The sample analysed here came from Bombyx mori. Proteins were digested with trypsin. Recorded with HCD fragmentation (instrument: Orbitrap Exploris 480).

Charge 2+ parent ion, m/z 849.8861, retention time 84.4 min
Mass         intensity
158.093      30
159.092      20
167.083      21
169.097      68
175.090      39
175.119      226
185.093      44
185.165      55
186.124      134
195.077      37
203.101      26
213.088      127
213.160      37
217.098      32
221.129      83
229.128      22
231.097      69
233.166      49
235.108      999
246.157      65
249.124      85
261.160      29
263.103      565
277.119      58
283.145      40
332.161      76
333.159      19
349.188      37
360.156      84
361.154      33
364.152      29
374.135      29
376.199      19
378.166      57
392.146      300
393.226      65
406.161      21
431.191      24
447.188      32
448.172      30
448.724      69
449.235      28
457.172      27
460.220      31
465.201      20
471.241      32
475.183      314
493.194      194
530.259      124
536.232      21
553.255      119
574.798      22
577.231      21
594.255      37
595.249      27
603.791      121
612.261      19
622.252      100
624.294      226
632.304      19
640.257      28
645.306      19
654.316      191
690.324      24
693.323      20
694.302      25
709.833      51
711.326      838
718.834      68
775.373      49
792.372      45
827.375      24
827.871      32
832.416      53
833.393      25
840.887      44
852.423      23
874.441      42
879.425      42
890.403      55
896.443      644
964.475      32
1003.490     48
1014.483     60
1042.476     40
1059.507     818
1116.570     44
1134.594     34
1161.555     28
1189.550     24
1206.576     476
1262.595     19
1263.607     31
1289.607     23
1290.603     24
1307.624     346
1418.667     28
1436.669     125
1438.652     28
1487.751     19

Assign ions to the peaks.
175.119 y1+ +R; 246.157 y2+ +A; 393.226 y3+ +F; 553.255 y4+ +C[+57.0215]; 624.294 y5+ +A; 711.326 y6+ +S; 896.443 y7+ +K[+57.0215]; 448.724 y7++; 1059.507 y8+ +Y; 530.259 y8++; 1206.576 y9+ +F; 603.791 y9++; 1307.624 y10+ +T; 654.316 y10++; 1436.669 y11+ +E; 718.834 y11++; 792.372 y12++ +F; 263.103 b2+ +DF; 392.146 b3+ +E; 493.194 b4+ +T; 640.257 b5+ +F; 158.093 y1-NH3+; 229.128 y2-NH3+; 376.199 y3-NH3+; 536.232 y4-NH3+; 694.302 y6-NH3+; 879.425 y7-NH3+; 1042.476 y8-NH3+; 1189.550 y9-NH3+; 1289.607 y10-H2O+; 1290.603 y10-NH3+; 645.306 y10-H2O++; 1418.667 y11-H2O+; 709.833 y11-H2O++; 374.135 b3-H2O+; 475.183 b4-H2O+; 622.252 b5-H2O+; 235.108 a2+; 364.152 a3+; 465.201 a4+; 840.887 precursor-H2O++; 213.088 int(ET-H2O); 221.129 int(TF-CO); 231.097 int(ET); 249.124 int(TF); 277.119 int(FE); 349.188 int(YK[+57.0215]); 360.156 int(FET-H2O); 378.166 int(FET)

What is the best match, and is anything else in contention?
DFETFYK[+57.0215]SAC[+57.0215]FAR [0.90]

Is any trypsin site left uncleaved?
No.